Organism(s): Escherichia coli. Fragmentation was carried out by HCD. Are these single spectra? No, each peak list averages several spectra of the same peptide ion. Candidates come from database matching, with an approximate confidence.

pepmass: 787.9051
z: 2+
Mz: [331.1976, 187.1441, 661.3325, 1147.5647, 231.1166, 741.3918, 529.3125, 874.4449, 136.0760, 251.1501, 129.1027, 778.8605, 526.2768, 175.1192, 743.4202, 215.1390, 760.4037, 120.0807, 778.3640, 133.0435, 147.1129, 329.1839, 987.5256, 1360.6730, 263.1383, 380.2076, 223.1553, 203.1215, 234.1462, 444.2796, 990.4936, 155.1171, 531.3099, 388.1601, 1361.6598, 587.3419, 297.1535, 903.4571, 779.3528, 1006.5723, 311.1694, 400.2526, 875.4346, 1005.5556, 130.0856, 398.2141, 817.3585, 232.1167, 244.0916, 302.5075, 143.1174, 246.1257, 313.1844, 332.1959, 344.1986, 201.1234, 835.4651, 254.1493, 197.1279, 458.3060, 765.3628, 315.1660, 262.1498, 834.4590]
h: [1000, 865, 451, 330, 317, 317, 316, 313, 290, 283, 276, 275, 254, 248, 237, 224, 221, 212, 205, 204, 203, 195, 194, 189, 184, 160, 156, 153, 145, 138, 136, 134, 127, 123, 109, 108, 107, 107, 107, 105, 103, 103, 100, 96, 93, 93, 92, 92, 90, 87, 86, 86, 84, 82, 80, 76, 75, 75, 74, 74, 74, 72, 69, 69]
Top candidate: TLGGVC(+57.02)LNVGC(+57.02)IPSK
How sure: near certain, 99%
Could also be: none
Modifications: carbamidomethylation on C6 and carbamidomethylation on C11
Chemical formula: C66H115N19O21S2
Theoretical neutral mass: 1573.7956 Da
Matched intensity: 49%
Species: Escherichia coli
Order not fixed by the main ion series: T1-L2, G10-C11
Peak assignments: 129.1027 -> y1-18, 130.0856 -> y1-17, 133.0435 -> imm(C(cam)), 147.1129 -> y1, 187.1441 -> a2, 197.1279 -> b2-18, 215.1390 -> b2, 234.1462 -> y2, 254.1493 -> b3-18, 311.1694 -> b4-18, 313.1844 -> y3-18, 329.1839 -> b4, 331.1976 -> y3, 332.1959 -> y3 13C, 388.1601 -> int(C(+57.02)LN), 444.2796 -> y4, 661.3325 -> y6, 760.4037 -> y7, 874.4449 -> y8, 875.4346 -> y8 13C, 987.5256 -> y9, 1147.5647 -> y10, 1360.6730 -> y13, 1361.6598 -> y13 13C